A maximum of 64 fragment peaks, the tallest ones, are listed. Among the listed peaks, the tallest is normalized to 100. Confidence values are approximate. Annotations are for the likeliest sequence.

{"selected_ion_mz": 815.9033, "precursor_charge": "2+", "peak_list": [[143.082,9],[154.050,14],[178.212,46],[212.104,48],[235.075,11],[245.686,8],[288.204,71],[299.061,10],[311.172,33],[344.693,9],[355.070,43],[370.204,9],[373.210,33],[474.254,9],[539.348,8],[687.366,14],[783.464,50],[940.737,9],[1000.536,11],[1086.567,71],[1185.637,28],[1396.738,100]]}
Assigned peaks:
373.210  y3 +PEK
474.254  y4 +T
783.464  y7 +PIV
1086.567  y10 +SSE
1185.637  y11 +V
1396.738  y13 +PN
235.075  b2 +SM(+15.99)
212.104  int PN
311.172  int PNV
Peptide candidates:
1) SM(+15.99)PNVSSEPIVTPEK	0.90
Modified residues: oxidation on M2; Intensity explained: 60%; Bond coverage: 6 of 14; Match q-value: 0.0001; Protein match: Uncharacterized protein LOC113508755 (LOC113508755, A0A7E5X536); Neutral mass: 1629.792 Da; Order taken from the database: S1-M2, P3-N4, S6-E8, P9-V11, P13-K15

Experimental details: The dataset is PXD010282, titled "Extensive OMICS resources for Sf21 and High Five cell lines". Species listed for the study: Spodoptera frugiperda and Trichoplusia ni. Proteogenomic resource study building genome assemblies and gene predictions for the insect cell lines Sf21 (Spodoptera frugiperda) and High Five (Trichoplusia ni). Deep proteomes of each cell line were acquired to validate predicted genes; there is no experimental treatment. Conditions of this sample: strain: High Five; material: cells; extract: tryptic peptides, high pH reversed-phase prefractionated; method: MaxQuant Andromeda peak list, HCD FTMS. Digestion protease: trypsin. Note that fragments of known charge are reported as if singly charged.